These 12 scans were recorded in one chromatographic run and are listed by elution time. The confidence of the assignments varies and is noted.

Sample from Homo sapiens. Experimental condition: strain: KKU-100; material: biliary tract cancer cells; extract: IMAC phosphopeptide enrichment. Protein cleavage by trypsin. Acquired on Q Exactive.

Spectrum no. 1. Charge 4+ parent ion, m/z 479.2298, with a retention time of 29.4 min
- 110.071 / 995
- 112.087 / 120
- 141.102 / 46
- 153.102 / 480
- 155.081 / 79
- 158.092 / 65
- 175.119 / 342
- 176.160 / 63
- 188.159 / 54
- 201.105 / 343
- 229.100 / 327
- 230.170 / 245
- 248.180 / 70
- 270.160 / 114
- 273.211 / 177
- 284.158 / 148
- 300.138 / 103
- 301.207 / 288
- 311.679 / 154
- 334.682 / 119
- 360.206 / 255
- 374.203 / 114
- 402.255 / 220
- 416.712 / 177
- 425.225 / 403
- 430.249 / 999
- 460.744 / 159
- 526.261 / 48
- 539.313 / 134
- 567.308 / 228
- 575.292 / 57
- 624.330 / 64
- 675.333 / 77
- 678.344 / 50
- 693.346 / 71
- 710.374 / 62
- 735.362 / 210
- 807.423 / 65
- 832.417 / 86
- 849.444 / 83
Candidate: [TMT6plex]-AEHTPMAPGGS[Phospho]THRR
P(correct): 60%
Competing matches: [TMT6plex]-AEHTPMAPGGST[Phospho]HRR [40%]
Localization is not certain.
Taxon: Homo sapiens
What each peak is for the first candidate:
- 110.071 / 995 H immonium
- 112.087 / 120 R-NH3 immonium
- 141.102 / 46 n/a
- 153.102 / 480 n/a
- 155.081 / 79 int(PG)
- 158.092 / 65 y1-NH3
- 175.119 / 342 y1
- 176.160 / 63 n/a
- 188.159 / 54 n/a
- 201.105 / 343 int(PM-CO)
- 229.100 / 327 int(PM)
- 230.170 / 245 intact tag
- 248.180 / 70 n/a
- 270.160 / 114 n/a
- 273.211 / 177 a1
- 284.158 / 148 b3^2+
- 300.138 / 103 int(PMA)
- 301.207 / 288 b1
- 311.679 / 154 n/a
- 334.682 / 119 b4^2+
- 360.206 / 255 n/a
- 374.203 / 114 b5-H2O^2+
- 402.255 / 220 a2
- 416.712 / 177 n/a
- 425.225 / 403 y8-H3PO4^2+
- 430.249 / 999 b2
- 460.744 / 159 y9-H3PO4^2+
- 526.261 / 48 y10-H3PO4^2+
- 539.313 / 134 a3
- 567.308 / 228 b3
- 575.292 / 57 n/a
- 624.330 / 64 n/a
- 675.333 / 77 n/a
- 678.344 / 50 n/a
- 693.346 / 71 n/a
- 710.374 / 62 n/a
- 735.362 / 210 n/a
- 807.423 / 65 n/a
- 832.417 / 86 n/a
- 849.444 / 83 y8-H3PO4

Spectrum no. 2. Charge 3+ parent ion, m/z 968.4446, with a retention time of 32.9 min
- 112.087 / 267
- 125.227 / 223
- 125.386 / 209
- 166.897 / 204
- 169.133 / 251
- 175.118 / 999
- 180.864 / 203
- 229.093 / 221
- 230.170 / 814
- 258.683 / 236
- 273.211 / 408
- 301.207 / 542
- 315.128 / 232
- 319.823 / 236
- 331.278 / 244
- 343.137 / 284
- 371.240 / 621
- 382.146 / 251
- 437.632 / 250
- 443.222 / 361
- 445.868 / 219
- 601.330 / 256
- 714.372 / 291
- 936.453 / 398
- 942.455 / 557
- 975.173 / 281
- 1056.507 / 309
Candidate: [TMT6plex]-AAGGGGGGGGGGGGGGGGGGVGGGGAGGGAGGGRS[Phospho]PVR
P(correct): 60%
Competing matches: something else [40%]
What each peak is:
- 112.087 / 267 R-NH3 immonium
- 125.227 / 223 n/a
- 125.386 / 209 n/a
- 166.897 / 204 n/a
- 169.133 / 251 n/a
- 175.118 / 999 y1
- 180.864 / 203 n/a
- 229.093 / 221 int(GGGG)
- 230.170 / 814 intact tag
- 258.683 / 236 n/a
- 273.211 / 408 a1
- 301.207 / 542 b1
- 315.128 / 232 n/a
- 319.823 / 236 n/a
- 331.278 / 244 n/a
- 343.137 / 284 n/a
- 371.240 / 621 y3
- 382.146 / 251 n/a
- 437.632 / 250 n/a
- 443.222 / 361 n/a
- 445.868 / 219 n/a
- 601.330 / 256 n/a
- 714.372 / 291 b8
- 936.453 / 398 n/a
- 942.455 / 557 b12
- 975.173 / 281 n/a
- 1056.507 / 309 b14

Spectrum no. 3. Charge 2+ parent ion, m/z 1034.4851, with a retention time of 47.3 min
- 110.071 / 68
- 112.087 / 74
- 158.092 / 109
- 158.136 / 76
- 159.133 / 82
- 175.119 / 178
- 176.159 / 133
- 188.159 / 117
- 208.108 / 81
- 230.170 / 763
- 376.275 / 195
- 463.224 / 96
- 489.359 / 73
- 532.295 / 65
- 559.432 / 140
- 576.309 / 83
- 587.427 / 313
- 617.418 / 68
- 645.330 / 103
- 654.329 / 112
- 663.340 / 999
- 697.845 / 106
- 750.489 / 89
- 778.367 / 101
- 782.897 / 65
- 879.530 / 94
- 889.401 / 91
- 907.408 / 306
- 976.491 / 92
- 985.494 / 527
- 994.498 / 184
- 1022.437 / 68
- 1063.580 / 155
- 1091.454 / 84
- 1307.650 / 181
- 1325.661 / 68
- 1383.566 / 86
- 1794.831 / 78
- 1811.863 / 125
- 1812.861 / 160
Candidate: [TMT6plex]-K[TMT6plex]YES[Phospho]DEDSLGSSGR
P(correct): 99%
Molecular formula: C77[13C]8H137N20[15N]2O35P
Monoisotopic mass: 2066.9563 Da
Taxon: Homo sapiens
Residues the ladder does not order: G10-G13
What each peak is:
- 110.071 / 68 n/a
- 112.087 / 74 R-NH3 immonium
- 158.092 / 109 y1-NH3
- 158.136 / 76 n/a
- 159.133 / 82 n/a
- 175.119 / 178 y1
- 176.159 / 133 n/a
- 188.159 / 117 n/a
- 208.108 / 81 n/a
- 230.170 / 763 intact tag
- 376.275 / 195 n/a
- 463.224 / 96 y5
- 489.359 / 73 n/a
- 532.295 / 65 n/a
- 559.432 / 140 a1
- 576.309 / 83 y6
- 587.427 / 313 b1
- 617.418 / 68 n/a
- 645.330 / 103 y7-H2O
- 654.329 / 112 b7-H3PO4^2+
- 663.340 / 999 y7
- 697.845 / 106 b8-H3PO4^2+
- 750.489 / 89 b2
- 778.367 / 101 y8
- 782.897 / 65 b10-H3PO4^2+
- 879.530 / 94 b3
- 889.401 / 91 y9-H2O
- 907.408 / 306 y9
- 976.491 / 92 n/a
- 985.494 / 527 prec-H3PO4^2+
- 994.498 / 184 n/a
- 1022.437 / 68 y10
- 1063.580 / 155 b5-H3PO4
- 1091.454 / 84 y11-H3PO4
- 1307.650 / 181 b7-H3PO4
- 1325.661 / 68 n/a
- 1383.566 / 86 y13-H3PO4
- 1794.831 / 78 n/a
- 1811.863 / 125 n/a
- 1812.861 / 160 n/a

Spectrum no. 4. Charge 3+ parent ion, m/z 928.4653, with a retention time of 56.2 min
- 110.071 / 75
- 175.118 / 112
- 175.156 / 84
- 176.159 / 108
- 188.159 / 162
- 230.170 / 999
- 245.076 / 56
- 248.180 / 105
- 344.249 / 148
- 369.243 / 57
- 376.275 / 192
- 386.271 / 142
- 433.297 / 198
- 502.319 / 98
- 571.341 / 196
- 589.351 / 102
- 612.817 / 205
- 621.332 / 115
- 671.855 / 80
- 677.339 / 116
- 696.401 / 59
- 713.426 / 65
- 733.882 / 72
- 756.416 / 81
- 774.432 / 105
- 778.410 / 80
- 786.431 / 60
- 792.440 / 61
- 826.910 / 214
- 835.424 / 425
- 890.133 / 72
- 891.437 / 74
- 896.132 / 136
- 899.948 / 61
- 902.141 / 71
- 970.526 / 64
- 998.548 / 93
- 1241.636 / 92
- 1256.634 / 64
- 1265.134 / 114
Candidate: [TMT6plex]-RQAQQERDELADEIANSS[Phospho]GK[TMT6plex]
P(correct): 80%
Competing matches: [TMT6plex]-RQAQQERDELADEIANS[Phospho]SGK[TMT6plex] [15%]
Localization is not certain.
Taxon: Homo sapiens
What each peak is for the first candidate:
- 110.071 / 75 n/a
- 175.118 / 112 n/a
- 175.156 / 84 n/a
- 176.159 / 108 n/a
- 188.159 / 162 n/a
- 230.170 / 999 intact tag
- 245.076 / 56 int(DE)
- 248.180 / 105 n/a
- 344.249 / 148 n/a
- 369.243 / 57 n/a
- 376.275 / 192 y1
- 386.271 / 142 b1
- 433.297 / 198 y2
- 502.319 / 98 y3-H3PO4
- 571.341 / 196 n/a
- 589.351 / 102 y4-H3PO4
- 612.817 / 205 b8-NH3^2+
- 621.332 / 115 b8^2+
- 671.855 / 80 n/a
- 677.339 / 116 b9-NH3^2+
- 696.401 / 59 b4-NH3
- 713.426 / 65 b4
- 733.882 / 72 b10-NH3^2+
- 756.416 / 81 n/a
- 774.432 / 105 y6-H3PO4
- 778.410 / 80 n/a
- 786.431 / 60 n/a
- 792.440 / 61 n/a
- 826.910 / 214 b12-NH3^2+
- 835.424 / 425 b12^2+
- 890.133 / 72 n/a
- 891.437 / 74 b13-NH3^2+
- 896.132 / 136 n/a
- 899.948 / 61 b13^2+
- 902.141 / 71 n/a
- 970.526 / 64 b6
- 998.548 / 93 n/a
- 1241.636 / 92 n/a
- 1256.634 / 64 n/a
- 1265.134 / 114 n/a

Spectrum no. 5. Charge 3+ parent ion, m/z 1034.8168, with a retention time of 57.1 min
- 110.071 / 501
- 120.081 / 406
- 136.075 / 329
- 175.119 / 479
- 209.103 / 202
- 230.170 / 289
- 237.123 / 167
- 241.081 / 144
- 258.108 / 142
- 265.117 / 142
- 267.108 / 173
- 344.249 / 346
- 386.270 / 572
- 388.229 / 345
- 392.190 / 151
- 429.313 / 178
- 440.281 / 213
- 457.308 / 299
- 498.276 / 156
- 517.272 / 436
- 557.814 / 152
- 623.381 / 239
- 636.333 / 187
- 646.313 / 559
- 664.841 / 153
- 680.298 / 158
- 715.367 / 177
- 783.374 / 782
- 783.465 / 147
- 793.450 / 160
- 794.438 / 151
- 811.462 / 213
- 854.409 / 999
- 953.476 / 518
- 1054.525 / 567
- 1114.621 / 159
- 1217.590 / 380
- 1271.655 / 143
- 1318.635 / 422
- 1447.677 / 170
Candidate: [TMT6plex]-RAPSTS[Phospho]PSFEGTQETYTVAHEENVR
P(correct): 40%
Competing matches: [TMT6plex]-RAPS[Phospho]TSPSFEGTQETYTVAHEENVR [35%]; [TMT6plex]-RAPST[Phospho]SPSFEGTQETYTVAHEENVR [10%]; [TMT6plex]-RAPSTSPS[Phospho]FEGTQETYTVAHEENVR [5%]
Localization is not certain.
Taxon: Homo sapiens
What each peak is for the first candidate:
- 110.071 / 501 H immonium
- 120.081 / 406 F immonium
- 136.075 / 329 Y immonium
- 175.119 / 479 y1
- 209.103 / 202 int(AH)
- 230.170 / 289 intact tag
- 237.123 / 167 int(TY-CO)
- 241.081 / 144 n/a
- 258.108 / 142 int(QE)
- 265.117 / 142 int(TY)
- 267.108 / 173 int(HE)
- 344.249 / 346 n/a
- 386.270 / 572 b1
- 388.229 / 345 y3
- 392.190 / 151 y6^2+
- 429.313 / 178 a2
- 440.281 / 213 b2-NH3
- 457.308 / 299 b2
- 498.276 / 156 b8-H3PO4^2+
- 517.272 / 436 y4
- 557.814 / 152 n/a
- 623.381 / 239 b4-H2O
- 636.333 / 187 b10-H3PO4^2+
- 646.313 / 559 y5
- 664.841 / 153 b11-H3PO4^2+
- 680.298 / 158 n/a
- 715.367 / 177 b12-H3PO4^2+
- 783.374 / 782 y6
- 783.465 / 147 n/a
- 793.450 / 160 n/a
- 794.438 / 151 n/a
- 811.462 / 213 b6-H3PO4
- 854.409 / 999 y7
- 953.476 / 518 y8
- 1054.525 / 567 y9
- 1114.621 / 159 n/a
- 1217.590 / 380 y10
- 1271.655 / 143 b10-H3PO4
- 1318.635 / 422 y11
- 1447.677 / 170 y12

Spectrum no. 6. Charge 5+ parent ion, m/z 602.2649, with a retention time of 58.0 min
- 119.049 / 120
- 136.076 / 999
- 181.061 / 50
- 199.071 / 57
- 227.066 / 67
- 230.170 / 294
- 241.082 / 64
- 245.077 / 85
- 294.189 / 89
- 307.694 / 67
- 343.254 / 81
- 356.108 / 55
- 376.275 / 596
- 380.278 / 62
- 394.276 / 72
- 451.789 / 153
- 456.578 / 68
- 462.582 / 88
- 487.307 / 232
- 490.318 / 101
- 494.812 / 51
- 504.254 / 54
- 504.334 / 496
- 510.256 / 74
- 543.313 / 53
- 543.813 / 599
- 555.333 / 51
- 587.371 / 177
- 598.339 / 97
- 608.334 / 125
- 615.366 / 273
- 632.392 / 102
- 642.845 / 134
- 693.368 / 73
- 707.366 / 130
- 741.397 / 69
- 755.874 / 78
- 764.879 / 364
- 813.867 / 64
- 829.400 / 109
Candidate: [TMT6plex]-K[TMT6plex]SLDS[Phospho]DES[Phospho]EDEEDDYQQK[TMT6plex]
P(correct): 80%
Competing matches: [TMT6plex]-K[TMT6plex]SLDS[Phospho]DESEDEEDDY[Phospho]QQK[TMT6plex] [10%]
Localization is not certain.
Taxon: Homo sapiens
What each peak is for the first candidate:
- 119.049 / 120 n/a
- 136.076 / 999 Y immonium
- 181.061 / 50 n/a
- 199.071 / 57 n/a
- 227.066 / 67 int(DE-H2O)
- 230.170 / 294 intact tag
- 241.082 / 64 n/a
- 245.077 / 85 int(DE)
- 294.189 / 89 n/a
- 307.694 / 67 n/a
- 343.254 / 81 n/a
- 356.108 / 55 n/a
- 376.275 / 596 y1
- 380.278 / 62 n/a
- 394.276 / 72 b3^2+
- 451.789 / 153 b4^2+
- 456.578 / 68 n/a
- 462.582 / 88 n/a
- 487.307 / 232 y2-NH3
- 490.318 / 101 n/a
- 494.812 / 51 n/a
- 504.254 / 54 y6-H2O^2+
- 504.334 / 496 y2
- 510.256 / 74 n/a
- 543.313 / 53 n/a
- 543.813 / 599 b6-H3PO4^2+
- 555.333 / 51 n/a
- 587.371 / 177 n/a
- 598.339 / 97 n/a
- 608.334 / 125 b7-H3PO4^2+
- 615.366 / 273 y3-NH3
- 632.392 / 102 y3
- 642.845 / 134 n/a
- 693.368 / 73 n/a
- 707.366 / 130 n/a
- 741.397 / 69 n/a
- 755.874 / 78 n/a
- 764.879 / 364 n/a
- 813.867 / 64 b10-H3PO4^2+
- 829.400 / 109 n/a

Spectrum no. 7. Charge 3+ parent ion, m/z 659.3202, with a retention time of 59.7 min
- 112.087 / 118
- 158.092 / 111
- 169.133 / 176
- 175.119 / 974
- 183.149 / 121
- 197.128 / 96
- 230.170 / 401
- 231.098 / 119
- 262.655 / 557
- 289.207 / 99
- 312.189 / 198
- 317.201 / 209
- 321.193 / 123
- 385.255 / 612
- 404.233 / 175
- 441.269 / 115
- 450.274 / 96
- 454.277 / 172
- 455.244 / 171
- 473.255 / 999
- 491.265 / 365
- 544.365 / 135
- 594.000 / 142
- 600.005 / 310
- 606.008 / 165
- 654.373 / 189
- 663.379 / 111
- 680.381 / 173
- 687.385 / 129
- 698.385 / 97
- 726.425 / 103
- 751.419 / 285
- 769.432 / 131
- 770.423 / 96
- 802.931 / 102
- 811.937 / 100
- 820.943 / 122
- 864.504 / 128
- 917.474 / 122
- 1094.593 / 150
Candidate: [TMT6plex]-SSSPVTELAS[Phospho]RS[Phospho]PIR
P(correct): 60%
Competing matches: [TMT6plex]-SSSPVT[Phospho]ELASRS[Phospho]PIR [30%]; [TMT6plex]-SSS[Phospho]PVTELASRS[Phospho]PIR [5%]
Localization is not certain.
Taxon: Homo sapiens
What each peak is for the first candidate:
- 112.087 / 118 R-NH3 immonium
- 158.092 / 111 y1-NH3
- 169.133 / 176 int(PV-CO)
- 175.119 / 974 y1
- 183.149 / 121 n/a
- 197.128 / 96 int(PV)
- 230.170 / 401 intact tag
- 231.098 / 119 int(TE)
- 262.655 / 557 n/a
- 289.207 / 99 a1
- 312.189 / 198 n/a
- 317.201 / 209 b1
- 321.193 / 123 n/a
- 385.255 / 612 y3
- 404.233 / 175 b2
- 441.269 / 115 n/a
- 450.274 / 96 n/a
- 454.277 / 172 y4-H3PO4
- 455.244 / 171 n/a
- 473.255 / 999 b3-H2O
- 491.265 / 365 b3
- 544.365 / 135 n/a
- 594.000 / 142 n/a
- 600.005 / 310 n/a
- 606.008 / 165 n/a
- 654.373 / 189 n/a
- 663.379 / 111 n/a
- 680.381 / 173 n/a
- 687.385 / 129 b5
- 698.385 / 97 n/a
- 726.425 / 103 n/a
- 751.419 / 285 n/a
- 769.432 / 131 n/a
- 770.423 / 96 b6-H2O
- 802.931 / 102 n/a
- 811.937 / 100 n/a
- 820.943 / 122 n/a
- 864.504 / 128 n/a
- 917.474 / 122 b7
- 1094.593 / 150 n/a

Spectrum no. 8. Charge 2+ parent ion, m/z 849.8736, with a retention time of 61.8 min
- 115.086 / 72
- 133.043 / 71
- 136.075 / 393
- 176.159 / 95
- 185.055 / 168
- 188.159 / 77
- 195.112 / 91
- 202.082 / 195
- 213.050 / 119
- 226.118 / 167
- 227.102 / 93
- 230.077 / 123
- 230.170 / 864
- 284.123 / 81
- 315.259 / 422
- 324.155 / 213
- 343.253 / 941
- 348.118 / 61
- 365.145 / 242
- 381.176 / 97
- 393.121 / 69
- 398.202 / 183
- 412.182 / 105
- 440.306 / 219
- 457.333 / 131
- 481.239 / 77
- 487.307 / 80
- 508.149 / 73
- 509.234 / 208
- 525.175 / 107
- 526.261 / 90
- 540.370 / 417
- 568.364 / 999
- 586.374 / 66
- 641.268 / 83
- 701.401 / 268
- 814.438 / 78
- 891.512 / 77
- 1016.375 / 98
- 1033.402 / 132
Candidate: [TMT6plex]-LPQPPEGQC[Carbamidomethyl]YS[Phospho]N
P(correct): 99%
Molecular formula: C67[13C]4H109N17[15N]O26PS
Monoisotopic mass: 1697.7323 Da
Taxon: Homo sapiens
Residues the ladder does not order: P4-E6, G7-N12
What each peak is:
- 115.086 / 72 n/a
- 133.043 / 71 C(cam) immonium
- 136.075 / 393 Y immonium
- 176.159 / 95 n/a
- 185.055 / 168 n/a
- 188.159 / 77 n/a
- 195.112 / 91 int(PP)
- 202.082 / 195 y2-H3PO4
- 213.050 / 119 n/a
- 226.118 / 167 int(PQ)
- 227.102 / 93 int(PE)
- 230.077 / 123 n/a
- 230.170 / 864 intact tag
- 284.123 / 81 int(PEG)
- 315.259 / 422 a1
- 324.155 / 213 int(PPE)
- 343.253 / 941 b1
- 348.118 / 61 n/a
- 365.145 / 242 y3-H3PO4
- 381.176 / 97 int(PPEG)
- 393.121 / 69 n/a
- 398.202 / 183 n/a
- 412.182 / 105 int(PEGQ)
- 440.306 / 219 b2
- 457.333 / 131 n/a
- 481.239 / 77 n/a
- 487.307 / 80 n/a
- 508.149 / 73 n/a
- 509.234 / 208 int(PPEGQ)
- 525.175 / 107 y4-H3PO4
- 526.261 / 90 n/a
- 540.370 / 417 a3
- 568.364 / 999 b3
- 586.374 / 66 n/a
- 641.268 / 83 n/a
- 701.401 / 268 n/a
- 814.438 / 78 n/a
- 891.512 / 77 b6
- 1016.375 / 98 n/a
- 1033.402 / 132 y9-H3PO4

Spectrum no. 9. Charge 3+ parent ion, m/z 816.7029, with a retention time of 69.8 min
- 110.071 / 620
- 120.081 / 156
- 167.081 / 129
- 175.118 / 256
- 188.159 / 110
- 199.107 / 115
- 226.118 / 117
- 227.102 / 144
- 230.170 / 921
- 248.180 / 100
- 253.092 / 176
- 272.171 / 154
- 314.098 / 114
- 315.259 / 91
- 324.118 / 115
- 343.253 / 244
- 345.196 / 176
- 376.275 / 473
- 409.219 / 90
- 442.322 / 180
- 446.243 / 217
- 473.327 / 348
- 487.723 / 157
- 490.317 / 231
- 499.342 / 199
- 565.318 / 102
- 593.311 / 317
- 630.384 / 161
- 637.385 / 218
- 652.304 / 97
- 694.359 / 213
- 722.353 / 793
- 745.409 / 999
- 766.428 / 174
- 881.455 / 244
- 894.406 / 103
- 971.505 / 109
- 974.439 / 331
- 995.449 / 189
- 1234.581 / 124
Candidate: [TMT6plex]-DTFEHDPS[Phospho]ESIDEFNK[TMT6plex]
P(correct): 50%
Competing matches: [TMT6plex]-DTFEHDPSES[Phospho]IDEFNK[TMT6plex] [50%]
Localization is not certain.
Taxon: Homo sapiens
What each peak is for the first candidate:
- 110.071 / 620 H immonium
- 120.081 / 156 F immonium
- 167.081 / 129 n/a
- 175.118 / 256 n/a
- 188.159 / 110 n/a
- 199.107 / 115 n/a
- 226.118 / 117 n/a
- 227.102 / 144 n/a
- 230.170 / 921 intact tag
- 248.180 / 100 n/a
- 253.092 / 176 int(HD)
- 272.171 / 154 n/a
- 314.098 / 114 n/a
- 315.259 / 91 n/a
- 324.118 / 115 n/a
- 343.253 / 244 n/a
- 345.196 / 176 b1
- 376.275 / 473 y1
- 409.219 / 90 n/a
- 442.322 / 180 n/a
- 446.243 / 217 b2
- 473.327 / 348 n/a
- 487.723 / 157 b6^2+
- 490.317 / 231 y2
- 499.342 / 199 n/a
- 565.318 / 102 a3
- 593.311 / 317 b3
- 630.384 / 161 n/a
- 637.385 / 218 y3
- 652.304 / 97 n/a
- 694.359 / 213 a4
- 722.353 / 793 b4
- 745.409 / 999 n/a
- 766.428 / 174 y4
- 881.455 / 244 y5
- 894.406 / 103 n/a
- 971.505 / 109 n/a
- 974.439 / 331 b6
- 995.449 / 189 n/a
- 1234.581 / 124 n/a

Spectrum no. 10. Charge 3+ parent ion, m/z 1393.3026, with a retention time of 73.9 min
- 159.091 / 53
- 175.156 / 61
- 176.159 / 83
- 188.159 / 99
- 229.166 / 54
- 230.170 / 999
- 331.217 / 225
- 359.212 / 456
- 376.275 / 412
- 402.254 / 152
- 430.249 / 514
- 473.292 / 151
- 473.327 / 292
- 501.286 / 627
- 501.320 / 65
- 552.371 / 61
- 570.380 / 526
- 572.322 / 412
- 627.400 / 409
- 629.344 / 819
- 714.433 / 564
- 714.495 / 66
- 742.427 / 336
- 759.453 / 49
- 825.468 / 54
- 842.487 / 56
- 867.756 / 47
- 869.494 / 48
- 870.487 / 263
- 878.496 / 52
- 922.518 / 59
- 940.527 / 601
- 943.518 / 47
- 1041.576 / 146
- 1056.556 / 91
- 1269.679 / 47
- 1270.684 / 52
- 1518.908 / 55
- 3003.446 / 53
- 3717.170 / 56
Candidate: [TMT6plex]-EAAAGIQWS[Phospho]EEET[Phospho]EDEEEEK[TMT6plex]EVTPESGPPK[TMT6plex]
P(correct): 98%
Molecular formula: C164[13C]12H274N37[15N]3O72P2
Monoisotopic mass: 4176.8798 Da
Taxon: Homo sapiens
Residues the ladder does not order: S9-E18, E19-K20, E21-V22, P24-E25
What each peak is:
- 159.091 / 53 W immonium
- 175.156 / 61 n/a
- 176.159 / 83 n/a
- 188.159 / 99 n/a
- 229.166 / 54 n/a
- 230.170 / 999 intact tag
- 331.217 / 225 a1
- 359.212 / 456 b1
- 376.275 / 412 y1
- 402.254 / 152 a2
- 430.249 / 514 b2
- 473.292 / 151 a3
- 473.327 / 292 y2
- 501.286 / 627 b3
- 501.320 / 65 n/a
- 552.371 / 61 y3-H2O
- 570.380 / 526 y3
- 572.322 / 412 b4
- 627.400 / 409 y4
- 629.344 / 819 b5
- 714.433 / 564 y5
- 714.495 / 66 n/a
- 742.427 / 336 b6
- 759.453 / 49 n/a
- 825.468 / 54 y6-H2O
- 842.487 / 56 a7
- 867.756 / 47 n/a
- 869.494 / 48 y12-H2O^2+
- 870.487 / 263 b7
- 878.496 / 52 y12^2+
- 922.518 / 59 y7-H2O
- 940.527 / 601 y7
- 943.518 / 47 n/a
- 1041.576 / 146 y8
- 1056.556 / 91 b8
- 1269.679 / 47 y10
- 1270.684 / 52 y10 isotope
- 1518.908 / 55 n/a
- 3003.446 / 53 n/a
- 3717.170 / 56 n/a

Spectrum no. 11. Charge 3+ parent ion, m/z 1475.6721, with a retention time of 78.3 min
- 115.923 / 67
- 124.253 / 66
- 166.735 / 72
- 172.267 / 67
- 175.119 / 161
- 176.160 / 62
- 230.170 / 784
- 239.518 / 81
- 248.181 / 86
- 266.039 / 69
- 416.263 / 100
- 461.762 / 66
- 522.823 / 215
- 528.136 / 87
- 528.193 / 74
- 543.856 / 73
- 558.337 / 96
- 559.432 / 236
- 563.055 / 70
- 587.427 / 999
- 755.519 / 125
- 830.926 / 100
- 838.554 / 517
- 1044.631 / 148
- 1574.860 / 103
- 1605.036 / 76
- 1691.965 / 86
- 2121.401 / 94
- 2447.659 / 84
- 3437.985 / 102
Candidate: [TMT6plex]-K[TMT6plex]PAT[Phospho]PAEDDEDDDIDLFGS[Phospho]DNEEEDK[TMT6plex]EAAQLR
P(correct): 90%
Molecular formula: C171[13C]12H287N42[15N]3O77P2
Monoisotopic mass: 4423.9714 Da
Taxon: Homo sapiens
Residues the ladder does not order: P2-A3, T4-D20, N21-D25, K26-E27, Q30-L31
What each peak is:
- 115.923 / 67 n/a
- 124.253 / 66 n/a
- 166.735 / 72 n/a
- 172.267 / 67 n/a
- 175.119 / 161 y1
- 176.160 / 62 n/a
- 230.170 / 784 intact tag
- 239.518 / 81 n/a
- 248.181 / 86 n/a
- 266.039 / 69 n/a
- 416.263 / 100 y3
- 461.762 / 66 n/a
- 522.823 / 215 y7^2+
- 528.136 / 87 n/a
- 528.193 / 74 int(PAEDD)
- 543.856 / 73 n/a
- 558.337 / 96 y5
- 559.432 / 236 a1
- 563.055 / 70 n/a
- 587.427 / 999 b1
- 755.519 / 125 b3
- 830.926 / 100 y12^2+
- 838.554 / 517 b4-H3PO4
- 1044.631 / 148 y7
- 1574.860 / 103 n/a
- 1605.036 / 76 n/a
- 1691.965 / 86 n/a
- 2121.401 / 94 n/a
- 2447.659 / 84 n/a
- 3437.985 / 102 n/a

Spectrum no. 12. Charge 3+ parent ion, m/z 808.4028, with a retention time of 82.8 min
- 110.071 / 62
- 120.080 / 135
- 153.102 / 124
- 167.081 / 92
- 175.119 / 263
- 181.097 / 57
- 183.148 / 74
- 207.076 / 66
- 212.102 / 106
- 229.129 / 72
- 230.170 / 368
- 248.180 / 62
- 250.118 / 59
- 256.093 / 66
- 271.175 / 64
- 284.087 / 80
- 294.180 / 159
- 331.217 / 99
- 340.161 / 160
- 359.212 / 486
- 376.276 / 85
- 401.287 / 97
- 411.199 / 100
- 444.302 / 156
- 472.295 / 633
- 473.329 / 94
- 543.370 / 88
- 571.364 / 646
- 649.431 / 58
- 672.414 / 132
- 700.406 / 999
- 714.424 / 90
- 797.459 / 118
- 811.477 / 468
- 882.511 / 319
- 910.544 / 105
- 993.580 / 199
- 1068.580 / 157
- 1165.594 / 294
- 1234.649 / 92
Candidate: [TMT6plex]-ELVEPLT[Phospho]PS[Phospho]GEAPNQALLR
P(correct): 99%
Molecular formula: C97[13C]4H170N25[15N]O38P2
Monoisotopic mass: 2422.1749 Da
Taxon: Homo sapiens
Residues the ladder does not order: T7-S9, G10-E11, N14-A16
What each peak is:
- 110.071 / 62 n/a
- 120.080 / 135 n/a
- 153.102 / 124 n/a
- 167.081 / 92 n/a
- 175.119 / 263 y1
- 181.097 / 57 n/a
- 183.148 / 74 n/a
- 207.076 / 66 n/a
- 212.102 / 106 int(PN)
- 229.129 / 72 n/a
- 230.170 / 368 intact tag
- 248.180 / 62 n/a
- 250.118 / 59 n/a
- 256.093 / 66 n/a
- 271.175 / 64 y2-NH3
- 284.087 / 80 n/a
- 294.180 / 159 n/a
- 331.217 / 99 a1
- 340.161 / 160 int(PNQ)
- 359.212 / 486 b1
- 376.276 / 85 n/a
- 401.287 / 97 y3
- 411.199 / 100 int(APNQ)
- 444.302 / 156 a2
- 472.295 / 633 b2
- 473.329 / 94 n/a
- 543.370 / 88 a3
- 571.364 / 646 b3
- 649.431 / 58 n/a
- 672.414 / 132 a4
- 700.406 / 999 b4
- 714.424 / 90 y6
- 797.459 / 118 b5
- 811.477 / 468 y7
- 882.511 / 319 y8
- 910.544 / 105 b6
- 993.580 / 199 b7-H3PO4
- 1068.580 / 157 y10
- 1165.594 / 294 n/a
- 1234.649 / 92 y12-H3PO4